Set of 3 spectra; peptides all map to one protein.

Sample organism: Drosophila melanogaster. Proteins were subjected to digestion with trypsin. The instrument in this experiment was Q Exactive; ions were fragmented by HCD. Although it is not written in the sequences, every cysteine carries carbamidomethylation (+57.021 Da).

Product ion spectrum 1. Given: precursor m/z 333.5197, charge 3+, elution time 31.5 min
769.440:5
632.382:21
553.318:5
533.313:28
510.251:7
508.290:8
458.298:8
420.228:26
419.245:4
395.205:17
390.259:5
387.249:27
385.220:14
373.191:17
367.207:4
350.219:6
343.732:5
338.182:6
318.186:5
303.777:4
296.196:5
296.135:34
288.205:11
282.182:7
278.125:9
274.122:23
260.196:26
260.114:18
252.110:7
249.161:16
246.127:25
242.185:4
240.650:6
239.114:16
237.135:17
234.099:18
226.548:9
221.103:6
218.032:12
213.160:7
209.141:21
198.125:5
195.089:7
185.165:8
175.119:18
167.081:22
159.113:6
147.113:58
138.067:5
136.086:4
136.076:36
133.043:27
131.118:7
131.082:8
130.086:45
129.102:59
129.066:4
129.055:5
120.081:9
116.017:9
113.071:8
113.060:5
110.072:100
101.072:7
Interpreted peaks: y1 at 147.113, y2 at 260.196, y3 at 420.228, y4 at 533.313, y5 at 632.382, y6 at 769.440, y6^2 at 385.220, b2 at 129.066, y1-H2O at 129.102, y1-NH3 at 130.086, y2-H2O at 242.185, a2 at 101.072, internal GTH-H2O at 278.125, internal GTH at 296.135, internal THV at 338.182, internal HVL at 350.219, internal VLC at 373.191, internal GTHV at 395.205, internal HVLC at 510.251, H immonium at 110.072, C(cam) immonium at 133.043
Suggested sequence: AGTHVLCIK
Reliability: very strong, 99%
Not ruled out: none close

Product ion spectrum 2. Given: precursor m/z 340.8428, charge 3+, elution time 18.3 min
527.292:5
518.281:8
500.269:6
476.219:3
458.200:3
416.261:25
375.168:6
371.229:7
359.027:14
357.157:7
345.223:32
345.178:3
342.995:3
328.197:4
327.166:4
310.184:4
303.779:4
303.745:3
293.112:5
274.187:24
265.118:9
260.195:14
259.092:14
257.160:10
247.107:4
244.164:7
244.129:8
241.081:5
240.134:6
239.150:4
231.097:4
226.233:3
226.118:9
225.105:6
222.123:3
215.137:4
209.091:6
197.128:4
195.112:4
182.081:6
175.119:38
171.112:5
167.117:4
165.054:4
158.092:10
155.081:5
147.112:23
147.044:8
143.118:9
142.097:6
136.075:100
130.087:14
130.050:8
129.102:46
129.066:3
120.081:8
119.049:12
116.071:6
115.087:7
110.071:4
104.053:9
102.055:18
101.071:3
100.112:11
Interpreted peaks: y1 at 175.119, y2 at 274.187, y3 at 345.223, y4 at 416.261, b2 at 244.129, b3 at 375.168, b4 at 476.219, y1-NH3 at 158.092, y2-NH3 at 257.160, y3-NH3 at 328.197, y5-H2O at 527.292, b2-H2O at 226.118, b3-H2O at 357.157, b4-H2O at 458.200, E immonium at 102.055, M immonium at 104.053
Suggested sequence: DKMTEAAVR
Reliability: very strong, 99%
Not ruled out: none close

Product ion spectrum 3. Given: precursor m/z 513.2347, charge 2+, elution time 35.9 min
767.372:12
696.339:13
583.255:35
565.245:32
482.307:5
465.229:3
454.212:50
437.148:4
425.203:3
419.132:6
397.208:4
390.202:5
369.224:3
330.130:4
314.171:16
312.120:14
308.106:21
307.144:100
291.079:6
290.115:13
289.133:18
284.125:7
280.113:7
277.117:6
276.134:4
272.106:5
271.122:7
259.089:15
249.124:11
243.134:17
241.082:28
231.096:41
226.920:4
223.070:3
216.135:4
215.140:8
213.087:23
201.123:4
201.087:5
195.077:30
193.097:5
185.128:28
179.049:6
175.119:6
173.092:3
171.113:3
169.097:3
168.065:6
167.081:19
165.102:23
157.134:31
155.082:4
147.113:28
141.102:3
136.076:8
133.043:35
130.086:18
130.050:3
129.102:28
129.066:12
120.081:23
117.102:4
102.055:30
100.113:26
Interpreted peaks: y1 at 147.113, y2 at 307.144, y3 at 454.212, y4 at 583.255, y5 at 696.339, y6 at 767.372, b3 at 330.130, y1-H2O at 129.102, y1-NH3 at 130.086, y2-H2O at 289.133, y2-NH3 at 290.115, y4-H2O at 565.245, b2-H2O at 241.082, b3-H2O at 312.120, b4-H2O at 425.203, a1 at 102.055, a2 at 231.096, internal AL-CO at 157.134, internal EA-CO at 173.092, internal AL at 185.128, internal EA at 201.087, internal LE-CO at 215.140, internal LE at 243.134, internal EF-CO at 249.124, internal EF at 277.117, internal FC-CO at 280.113, internal FC at 308.106, internal EAL at 314.171, internal LEF at 390.202, internal EFC at 437.148, F immonium at 120.081, C(cam) immonium at 133.043
Suggested sequence: EEALEFCK
Reliability: very strong, 99%
Not ruled out: none close

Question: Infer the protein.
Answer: Pyruvate carboxylase (Pcb, Q0E9E2).

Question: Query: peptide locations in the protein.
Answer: EEALEFCK (180-187), DKMTEAAVR (291-299), AGTHVLCIK (752-760).

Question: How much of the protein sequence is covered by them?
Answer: The peptides cover 26 of the 1197 residues, i.e. 2%.